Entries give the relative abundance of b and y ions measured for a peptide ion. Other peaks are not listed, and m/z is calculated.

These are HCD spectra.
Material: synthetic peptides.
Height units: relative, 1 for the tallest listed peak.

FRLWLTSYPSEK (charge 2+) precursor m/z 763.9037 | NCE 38
147.11|0.430 "y1"
276.16|0.282 "y2"
304.18|0.182 "b2"
363.19|0.371 "y3"
406.20|0.013 "y7 2+"
417.26|0.048 "b3"
460.24|1.000 "y4"
603.34|0.175 "b4"
623.30|0.100 "y5"
710.34|0.056 "y6"
716.42|0.170 "b5"
811.38|0.060 "y7"
817.47|0.164 "b6"
904.50|0.608 "b7"
924.47|0.063 "y8"
1067.57|0.547 "b8"
1110.55|0.021 "y9"
1251.65|0.074 "b10"
1380.69|0.088 "b11"

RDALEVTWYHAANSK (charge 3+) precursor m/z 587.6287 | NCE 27
234.14|0.105 "y2"
272.14|0.020 "b2"
293.15|0.035 "b5 2+"
314.16|0.420 "y6 2+"
342.69|0.059 "b6 2+"
343.17|0.024 "b3"
348.19|0.068 "y3"
393.21|0.177 "b7 2+"
395.70|0.297 "y7 2+"
419.22|0.203 "y4"
456.26|0.098 "b4"
486.25|0.034 "b8 2+"
488.74|0.298 "y8 2+"
490.26|0.520 "y5"
539.26|0.265 "y9 2+"
567.78|0.031 "b9 2+"
585.30|0.654 "b5"
588.79|0.133 "y10 2+"
627.32|1.000 "y6"
636.31|0.322 "b10 2+"
671.83|0.232 "b11 2+"
684.37|0.529 "b6"
707.35|0.199 "b12 2+"
764.37|0.191 "b13 2+"
785.42|0.718 "b7"
790.38|0.678 "y7"
802.89|0.024 "y14 2+"
807.89|0.182 "b14 2+"
971.49|0.408 "b8"
976.46|0.285 "y8"
1077.51|0.124 "y9"
1134.56|0.272 "b9"

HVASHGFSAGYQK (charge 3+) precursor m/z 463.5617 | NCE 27
147.11|0.267 "y1"
237.13|0.318 "b2"
266.63|0.666 "b5 2+"
275.17|0.101 "y2"
295.15|0.827 "b6 2+"
308.17|0.030 "b3"
327.17|0.009 "y6 2+"
368.68|0.281 "b7 2+"
395.20|0.146 "b4"
400.70|0.007 "y7 2+"
412.20|0.232 "b8 2+"
438.23|0.046 "y3"
447.71|0.133 "b9 2+"
476.23|1.000 "b10 2+"
495.26|0.176 "y4"
497.74|0.162 "y9 2+"
532.26|0.062 "b5"
541.26|0.080 "y10 2+"
557.76|0.218 "b11 2+"
566.29|0.300 "y5"
576.78|0.388 "y11 2+"
589.28|0.116 "b6"
621.79|0.107 "b12 2+"
626.31|0.356 "y12 2+"
653.33|0.596 "y6"
736.35|0.041 "b7"
800.39|0.213 "y7"
823.38|0.023 "b8"
857.42|0.470 "y8"
894.42|0.009 "b9"
951.44|0.128 "b10"
994.47|0.005 "y9"
1114.51|0.069 "b11"

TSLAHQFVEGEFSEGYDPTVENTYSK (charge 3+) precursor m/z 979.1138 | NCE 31
147.11|0.046 "y1"
189.09|0.085 "b2"
199.11|0.079 "y3 2+"
234.14|0.191 "y2"
302.17|0.024 "b3"
373.21|0.015 "b4"
393.20|0.010 "b7 2+"
397.21|0.129 "y3"
442.73|0.024 "b8 2+"
471.23|0.008 "y8 2+"
498.26|0.166 "y4"
507.26|0.032 "b9 2+"
510.27|0.149 "b5"
519.76|0.372 "y9 2+"
535.77|0.066 "b10 2+"
577.27|0.041 "y10 2+"
600.29|0.097 "b11 2+"
612.30|0.264 "y5"
638.33|0.289 "b6"
658.80|0.007 "y11 2+"
673.82|0.022 "b12 2+"
687.31|0.006 "y12 2+"
717.34|0.027 "b13 2+"
741.34|0.434 "y6"
751.84|0.009 "y13 2+"
781.86|0.009 "b14 2+"
785.39|0.323 "b7"
810.37|0.020 "b15 2+"
840.41|0.200 "y7"
884.46|0.384 "b8"
941.46|0.153 "y8"
1013.51|0.295 "b9"
1038.51|1.000 "y9"
1070.53|0.140 "b10"
1153.54|0.330 "y10"
1199.57|0.405 "b11"
1316.60|0.093 "y11"
1317.59|0.048 "y23 2+"
1346.64|0.112 "b12"
1373.62|0.188 "y12"
1433.67|0.034 "b13"
1502.66|0.037 "y13"
1562.71|0.028 "b14"
1589.70|0.034 "y14"
1619.73|0.043 "b15"
1736.77|0.009 "y15"
1782.80|0.011 "b16"
1897.82|0.027 "b17"

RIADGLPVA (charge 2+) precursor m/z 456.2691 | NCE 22
189.12|0.008 "y2"
286.18|0.301 "y3"
313.68|0.045 "b6 2+"
341.23|0.009 "b3"
362.21|0.535 "b7 2+"
399.26|0.006 "y4"
411.75|0.067 "b8 2+"
456.28|0.119 "y5"
513.28|0.030 "b5"
626.36|1.000 "b6"
822.48|0.065 "b8"

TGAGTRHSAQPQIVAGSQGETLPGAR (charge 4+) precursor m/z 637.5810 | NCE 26
159.08|0.013 "b2"
175.12|0.021 "y1"
200.62|0.143 "y4 2+"
230.11|0.005 "b3"
246.16|0.004 "y2"
257.16|0.026 "y5 2+"
287.14|0.003 "b4"
303.18|0.045 "y3"
307.68|0.007 "y6 2+"
372.21|0.005 "y7 2+"
400.23|1.000 "y4"
400.72|0.007 "y8 2+"
435.89|0.016 "b13 3+"
464.75|0.023 "y9 2+"
468.92|0.069 "b14 3+"
484.24|0.040 "b10 2+"
492.60|0.051 "b15 3+"
508.26|0.008 "y10 2+"
511.60|0.040 "b16 3+"
513.31|0.161 "y5"
532.77|0.005 "b11 2+"
536.77|0.004 "y11 2+"
540.61|0.042 "b17 3+"
572.29|0.006 "y12 2+"
583.30|0.017 "b18 3+"
596.79|0.206 "b12 2+"
602.31|0.132 "b19 3+"
614.36|0.359 "y6"
645.32|0.020 "b20 3+"
653.34|0.348 "b13 2+"
679.00|0.053 "b21 3+"
681.34|0.005 "b7"
702.87|0.308 "b14 2+"
738.39|0.188 "b15 2+"
743.40|0.078 "y7"
766.90|0.164 "b16 2+"
800.43|0.267 "y8"
810.42|0.107 "b17 2+"
874.45|0.110 "b18 2+"
902.96|0.092 "b19 2+"
928.48|0.020 "y9"
967.47|0.131 "b10"
967.48|0.131 "b20 2+"
1015.52|0.005 "y10"
1018.00|0.062 "b21 2+"
1072.54|0.011 "y11"
1074.54|0.018 "b22 2+"
1143.58|0.010 "y12"
1305.67|0.007 "b13"
1404.73|0.004 "b14"

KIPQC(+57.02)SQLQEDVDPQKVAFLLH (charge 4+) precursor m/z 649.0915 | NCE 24
156.08|0.701 "y1"
242.19|0.304 "b2"
269.16|0.110 "y2"
357.68|0.062 "b6 2+"
421.71|0.153 "b7 2+"
467.30|0.056 "b4"
478.26|0.307 "b8 2+"
526.82|0.372 "y9 2+"
529.31|0.043 "y4"
542.28|0.165 "b9 2+"
546.95|0.102 "y14 3+"
584.33|0.076 "y10 2+"
584.65|0.138 "y15 3+"
600.35|0.062 "y5"
606.81|0.119 "b10 2+"
627.33|0.069 "b5"
627.34|0.069 "y16 3+"
633.86|0.106 "y11 2+"
691.38|0.400 "y12 2+"
709.69|0.060 "y18 3+"
713.85|0.042 "b12 2+"
714.36|0.111 "b6"
755.90|1.000 "y13 2+"
784.73|0.494 "y20 3+"
819.93|0.618 "y14 2+"
822.42|0.059 "y21 3+"
842.42|0.385 "b7"
876.47|0.290 "y15 2+"
955.50|0.112 "b8"

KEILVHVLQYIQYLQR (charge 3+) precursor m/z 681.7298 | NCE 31
175.12|0.270 "y1"
258.14|0.102 "b2"
303.18|0.149 "y2"
354.20|0.037 "y5 2+"
360.72|0.817 "b6 2+"
371.23|0.076 "b3"
410.26|0.402 "b7 2+"
416.26|0.182 "y3"
466.80|0.145 "b8 2+"
484.31|0.058 "b4"
530.83|0.449 "b9 2+"
579.32|0.479 "y4"
583.38|0.338 "b5"
612.36|0.281 "b10 2+"
668.90|0.035 "b11 2+"
707.38|1.000 "y5"
720.44|0.372 "b6"
730.90|0.214 "y11 2+"
732.93|0.042 "b12 2+"
780.44|0.045 "y12 2+"
814.46|0.025 "b13 2+"
819.51|0.187 "b7"
820.47|0.630 "y6"
893.52|0.147 "y14 2+"
932.59|0.163 "b8"
958.04|0.140 "y15 2+"
983.53|0.732 "y7"
1060.65|0.110 "b9"
1111.59|0.532 "y8"
1223.71|0.083 "b10"
1224.67|0.528 "y9"
1323.74|0.152 "y10"
1336.80|0.040 "b11"
1460.80|0.064 "y11"

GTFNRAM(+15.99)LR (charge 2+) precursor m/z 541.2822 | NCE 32
159.08|0.187 "b2"
175.12|1.000 "y1"
288.20|0.222 "y2"
506.28|0.249 "y4"
576.29|0.233 "b5"
647.33|0.103 "b6"
794.36|0.109 "b7"
907.45|0.203 "b8"

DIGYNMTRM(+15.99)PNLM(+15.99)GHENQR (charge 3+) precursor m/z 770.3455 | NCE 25
175.12|0.089 "y1"
229.12|0.584 "b2"
286.14|0.776 "b3"
303.18|0.084 "y2"
342.16|0.144 "y5 2+"
370.68|0.130 "y6 2+"
417.22|0.146 "y3"
444.19|0.143 "y7 2+"
449.20|0.131 "b4"
546.26|0.191 "y4"
549.74|0.157 "b9 2+"
606.28|0.189 "y10 2+"
655.29|0.151 "b11 2+"
683.32|0.200 "y5"
740.34|0.596 "y6"
757.85|0.242 "y12 2+"
808.38|0.257 "y13 2+"
873.90|0.336 "y14 2+"
887.38|0.311 "y7"
930.92|0.735 "y15 2+"
951.44|0.091 "b8"
1000.46|0.191 "y8"
1012.45|0.164 "y16 2+"
1040.96|1.000 "y17 2+"
1098.47|0.207 "b9"
1211.56|0.129 "y10"

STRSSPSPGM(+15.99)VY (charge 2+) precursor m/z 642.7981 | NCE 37
182.08|0.213 "y1"
189.09|0.010 "b2"
281.15|0.188 "y2"
308.66|0.019 "b6 2+"
345.19|0.077 "b3"
352.17|0.028 "b7 2+"
400.70|0.036 "b8 2+"
428.18|0.031 "y3"
429.21|0.302 "b9 2+"
432.22|0.045 "b4"
502.73|0.100 "b10 2+"
519.25|0.216 "b5"
582.26|0.133 "y5"
616.30|0.027 "b6"
703.34|1.000 "b7"
766.34|0.009 "y7"
800.39|0.007 "b8"
857.41|0.619 "b9"
1004.45|0.413 "b10"
1103.52|0.022 "b11"

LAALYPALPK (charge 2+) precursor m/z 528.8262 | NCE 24
147.11|0.037 "y1"
185.13|0.987 "b2"
244.17|0.222 "y2"
256.17|0.662 "b3"
344.71|0.090 "y6 2+"
357.25|0.018 "y3"
369.25|0.192 "b4"
401.25|0.023 "y7 2+"
436.77|0.149 "y8 2+"
472.28|0.043 "y9 2+"
525.34|0.654 "y5"
532.31|0.090 "b5"
629.37|0.068 "b6"
688.40|0.910 "y6"
700.40|0.036 "b7"
801.49|0.438 "y7"
813.49|0.046 "b8"
872.52|1.000 "y8"
943.56|0.277 "y9"

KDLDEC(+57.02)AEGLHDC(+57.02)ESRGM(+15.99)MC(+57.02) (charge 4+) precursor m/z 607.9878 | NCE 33
179.05|1.000 "y1"
244.13|0.057 "b2"
310.09|0.052 "y2"
357.21|0.050 "b3"
472.24|0.118 "b4"
566.25|0.010 "b10 2+"
601.28|0.114 "b5"
634.78|0.026 "b11 2+"
649.72|0.047 "y10 2+"
658.28|0.033 "b17 3+"
692.30|0.023 "b12 2+"
706.26|0.015 "y11 2+"
707.29|0.178 "b18 3+"
734.78|0.057 "y12 2+"
750.97|0.022 "b19 3+"
761.31|0.052 "b6"
799.30|0.036 "y13 2+"
832.35|0.025 "b7"
834.82|0.049 "y14 2+"
1131.50|0.017 "b10"
1161.38|0.021 "y9"